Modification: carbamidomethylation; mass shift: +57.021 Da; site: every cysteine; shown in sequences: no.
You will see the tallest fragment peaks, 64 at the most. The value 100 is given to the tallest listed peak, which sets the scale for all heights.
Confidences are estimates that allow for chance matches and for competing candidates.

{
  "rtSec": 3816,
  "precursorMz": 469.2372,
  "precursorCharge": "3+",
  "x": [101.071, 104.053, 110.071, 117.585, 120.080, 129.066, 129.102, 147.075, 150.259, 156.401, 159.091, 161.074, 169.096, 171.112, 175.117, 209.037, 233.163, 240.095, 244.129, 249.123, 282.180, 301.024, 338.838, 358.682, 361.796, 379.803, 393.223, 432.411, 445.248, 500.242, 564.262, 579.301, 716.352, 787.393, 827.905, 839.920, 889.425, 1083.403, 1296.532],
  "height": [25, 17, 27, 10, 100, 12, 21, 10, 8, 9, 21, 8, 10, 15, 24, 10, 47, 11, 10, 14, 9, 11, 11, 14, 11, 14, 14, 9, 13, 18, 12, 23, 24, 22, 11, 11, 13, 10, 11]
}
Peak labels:
175.12 y1 +R
393.22 y3 +FA
579.30 y4 +W
716.35 y5 +H
358.68 y5++
787.39 y6 +A
564.26 y9-H2O++
500.24 b4-H2O
233.16 a2
101.07 imm(Q)
110.07 imm(H)
120.08 imm(F)
159.09 imm(W)
Possible sequences: {"LFEQTAHWFAR": 0.99}
Modified residues: none
Chemical formula: C67H92N18O16
Calculated mass: 1404.6939 Da
Mass error: -2.9 ppm
Backbone bonds with an ion: 5 of 10
Protein: YkgJ family cysteine cluster protein (NITMOv2_4348, A0A0K2GIM8)
Position in protein: 10-20
Precursor neutral mass: 1404.690 Da
Residues whose order the peaks leave open: L1-T5, F9-A10

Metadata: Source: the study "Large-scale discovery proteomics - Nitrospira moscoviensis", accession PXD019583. The sample was prepared from Nitrospira moscoviensis. Conditions of this sample: run type: fraction series; strain: M-1; genome: NZ_CP011801.1; material: cells; medium: NOB mineral salts medium with nitrite; setting: membrane bioreactor, steady state; extract: soluble protein fraction, high pH reversed-phase fractionated; fraction: high pH fraction 7. The protein sample was treated with trypsin for digestion. Instrument of acquisition: Q Exactive.